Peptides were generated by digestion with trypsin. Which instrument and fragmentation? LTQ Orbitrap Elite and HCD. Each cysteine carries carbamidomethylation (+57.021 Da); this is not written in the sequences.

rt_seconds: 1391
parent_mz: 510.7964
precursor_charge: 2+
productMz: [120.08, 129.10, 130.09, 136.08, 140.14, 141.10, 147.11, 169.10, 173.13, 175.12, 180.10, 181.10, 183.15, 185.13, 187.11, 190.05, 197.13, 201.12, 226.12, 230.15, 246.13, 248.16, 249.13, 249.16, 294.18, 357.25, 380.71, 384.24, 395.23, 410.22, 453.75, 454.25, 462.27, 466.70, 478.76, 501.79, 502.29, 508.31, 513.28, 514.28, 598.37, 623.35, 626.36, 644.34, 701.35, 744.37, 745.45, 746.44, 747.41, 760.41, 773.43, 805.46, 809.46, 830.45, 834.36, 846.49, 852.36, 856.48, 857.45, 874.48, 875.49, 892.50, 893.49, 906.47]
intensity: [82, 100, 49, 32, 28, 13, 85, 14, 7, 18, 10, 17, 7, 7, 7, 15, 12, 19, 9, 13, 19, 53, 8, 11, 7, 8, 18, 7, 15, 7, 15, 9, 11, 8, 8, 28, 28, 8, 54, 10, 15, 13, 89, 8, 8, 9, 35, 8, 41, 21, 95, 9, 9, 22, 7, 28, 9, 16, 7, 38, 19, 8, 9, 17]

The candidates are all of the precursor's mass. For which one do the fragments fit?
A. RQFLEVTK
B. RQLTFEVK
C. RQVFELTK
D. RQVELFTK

Candidate D: RQVELFTK.

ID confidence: 0.98
Ion assignments: Imm-F (120.08); y1-H2O (129.10); y1-NH3 (130.09); y1 (147.11); y2-H2O (230.15); y2 (248.16); int(FT) (249.13); b3 (384.24); y3 (395.23); prec-H2O^2+ (501.79); prec-H2O^2+ isotope (502.29); y4 (508.31); b4 (513.28); a5 (598.37); b5 (626.36); b6 (773.43); a7 (846.49); b7-NH3 (857.45); b7 (874.48)